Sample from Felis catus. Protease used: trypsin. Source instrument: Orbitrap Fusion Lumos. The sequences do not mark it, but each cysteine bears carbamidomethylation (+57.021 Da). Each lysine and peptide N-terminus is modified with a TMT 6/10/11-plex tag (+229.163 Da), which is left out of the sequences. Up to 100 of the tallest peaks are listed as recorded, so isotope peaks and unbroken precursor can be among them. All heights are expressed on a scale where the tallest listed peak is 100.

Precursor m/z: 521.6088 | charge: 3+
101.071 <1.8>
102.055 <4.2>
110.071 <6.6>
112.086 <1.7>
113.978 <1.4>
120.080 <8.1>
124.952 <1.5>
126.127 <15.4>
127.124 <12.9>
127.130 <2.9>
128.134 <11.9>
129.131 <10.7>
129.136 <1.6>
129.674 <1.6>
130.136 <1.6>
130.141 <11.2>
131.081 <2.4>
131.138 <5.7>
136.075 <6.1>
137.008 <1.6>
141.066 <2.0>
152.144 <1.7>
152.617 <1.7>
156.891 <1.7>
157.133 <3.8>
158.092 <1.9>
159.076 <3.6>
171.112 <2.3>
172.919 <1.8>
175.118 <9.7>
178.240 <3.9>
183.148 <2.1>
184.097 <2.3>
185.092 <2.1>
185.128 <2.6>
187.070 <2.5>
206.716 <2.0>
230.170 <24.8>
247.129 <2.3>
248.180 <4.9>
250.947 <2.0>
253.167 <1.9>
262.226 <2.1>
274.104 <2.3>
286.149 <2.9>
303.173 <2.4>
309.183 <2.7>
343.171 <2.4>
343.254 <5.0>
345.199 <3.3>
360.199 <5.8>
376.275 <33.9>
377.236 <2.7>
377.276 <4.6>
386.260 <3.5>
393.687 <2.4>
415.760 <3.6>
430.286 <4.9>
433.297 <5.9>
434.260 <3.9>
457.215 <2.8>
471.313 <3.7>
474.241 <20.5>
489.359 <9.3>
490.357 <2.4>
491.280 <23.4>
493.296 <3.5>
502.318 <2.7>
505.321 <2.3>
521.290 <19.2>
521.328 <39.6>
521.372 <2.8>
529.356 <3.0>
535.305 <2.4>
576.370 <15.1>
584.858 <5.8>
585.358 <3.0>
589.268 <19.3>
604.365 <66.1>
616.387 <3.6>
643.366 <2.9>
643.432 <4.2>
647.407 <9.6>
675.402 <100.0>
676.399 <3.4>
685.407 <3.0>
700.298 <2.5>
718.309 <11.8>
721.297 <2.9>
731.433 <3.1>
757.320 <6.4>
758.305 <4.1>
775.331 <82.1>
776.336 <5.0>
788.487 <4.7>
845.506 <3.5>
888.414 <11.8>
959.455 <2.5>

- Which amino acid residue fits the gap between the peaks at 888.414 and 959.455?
  Subtraction gives 71.041, which matches the residue mass of alanine (A) (71.037).

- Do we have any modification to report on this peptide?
  None to report.

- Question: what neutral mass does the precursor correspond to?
  Take the m/z, subtract 1.00728, multiply what remains by 3, and you get 1561.805 Da.

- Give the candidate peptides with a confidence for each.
  FGGLAIGEDNGQR (99%)

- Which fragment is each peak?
  imm Q (101.071) | imm E (102.055) | imm R-NH3 (112.086) | imm F (120.080) | reporter ion (126.127) | reporter ion (127.124) | reporter ion (127.130) | reporter ion (128.134) | reporter ion (129.131) | reporter ion (129.136) | reporter ion (130.136) | reporter ion (130.141) | reporter ion (131.138) | internal-LA-CO (157.133) | y1-NH3 (158.092) | internal-GE-CO (159.076) | internal-GL (171.112) | y1 (175.118) | internal-LA (185.128) | internal-GE (187.070) | whole tag (230.170) | y2-NH3 (286.149) | y2 (303.173) | y3-NH3 (343.171) | y3 (360.199) | b1 (377.236) | b2 (434.260) | y4-NH3 (457.215) | y4 (474.241) | b3 (491.280) | a4 (576.370) | y5 (589.268) | b4 (604.365) | a5 (647.407) | b5 (675.402) | b5 13C (676.399) | y6-H2O (700.298) | y6 (718.309) | y7-H2O (757.320) | y7-NH3 (758.305) | y7 (775.331) | y7 13C (776.336) | b6 (788.487) | b7 (845.506) | y8 (888.414) | y9 (959.455)

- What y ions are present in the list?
  y1, y2, y3, y4, y5, y6, y7, y8 and y9.

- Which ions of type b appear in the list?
  b1, b2, b3, b4, b5, b6 and b7.

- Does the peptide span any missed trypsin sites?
  Zero missed sites.